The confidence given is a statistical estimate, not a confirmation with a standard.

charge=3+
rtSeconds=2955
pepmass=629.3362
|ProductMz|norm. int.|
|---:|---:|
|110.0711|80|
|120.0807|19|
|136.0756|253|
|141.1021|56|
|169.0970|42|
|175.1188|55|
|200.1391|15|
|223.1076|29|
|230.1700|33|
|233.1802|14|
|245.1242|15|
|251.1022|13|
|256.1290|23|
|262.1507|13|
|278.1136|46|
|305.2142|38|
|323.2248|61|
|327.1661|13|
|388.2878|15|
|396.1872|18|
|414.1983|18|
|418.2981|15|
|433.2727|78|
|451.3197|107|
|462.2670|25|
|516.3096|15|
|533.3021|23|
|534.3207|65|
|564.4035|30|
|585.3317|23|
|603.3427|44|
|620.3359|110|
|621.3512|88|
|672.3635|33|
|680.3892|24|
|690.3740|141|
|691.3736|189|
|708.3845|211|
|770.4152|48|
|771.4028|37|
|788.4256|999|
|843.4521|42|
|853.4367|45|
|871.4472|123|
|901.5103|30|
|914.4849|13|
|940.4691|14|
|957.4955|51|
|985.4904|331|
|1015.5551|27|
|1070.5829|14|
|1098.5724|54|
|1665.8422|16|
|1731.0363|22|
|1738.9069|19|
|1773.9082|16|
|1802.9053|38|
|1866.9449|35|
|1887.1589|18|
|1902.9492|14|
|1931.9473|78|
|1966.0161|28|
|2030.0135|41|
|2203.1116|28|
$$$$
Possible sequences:
#1 (tmtpro)-QTSSYNIPASASISR [0.99]
Formula: C74[13C]7H133N21[15N]2O28
Theoretical neutral mass: 1884.9866 Da
Precursor mass error: +0.1 ppm
Bonds covered: 13 of 14
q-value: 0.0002
Protein: Plexin-A2 (Plxna2, D3ZWP6)
Location: 1601-1615
Fragment matches: 175.12 -> y1 | 262.15 -> y2 | 462.27 -> y4 | 533.30 -> y5 | 620.34 -> y6 | 691.37 -> y7 | 788.43 -> y8 | 901.51 -> y9 | 1015.56 -> y10 | 433.27 -> b1 | 534.32 -> b2 | 621.35 -> b3 | 708.38 -> b4 | 871.45 -> b5 | 985.49 -> b6 | 1098.57 -> b7 | 245.12 -> y2-17 | 770.42 -> y8-18 | 771.40 -> y8-17 | 516.31 -> b2-18 | 603.34 -> b3-18 | 690.37 -> b4-18 | 853.44 -> b5-18 | 680.39 -> a4 | 843.45 -> a5 | 957.50 -> a6 | 1070.58 -> a7 | 141.10 -> internal-PA-28 | 169.10 -> internal-PA | 223.11 -> internal-SY-28 | 251.10 -> internal-SY | 256.13 -> internal-PAS | 278.11 -> internal-YN | 327.17 -> internal-PASA | 414.20 -> internal-PASAS | 136.08 -> Imm-Y | 305.21 -> cleaved tag

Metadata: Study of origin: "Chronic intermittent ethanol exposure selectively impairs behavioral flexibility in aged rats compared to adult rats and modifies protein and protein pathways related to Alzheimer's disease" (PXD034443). Sample: Rattus norvegicus. Conditions of this sample: material: hippocampus; time: young adult (8 weeks old at start); tmt mix: ethanol gavage and water gavage rats; fraction: 24. The proteins underwent trypsin digestion. Spectra from Q Exactive HF.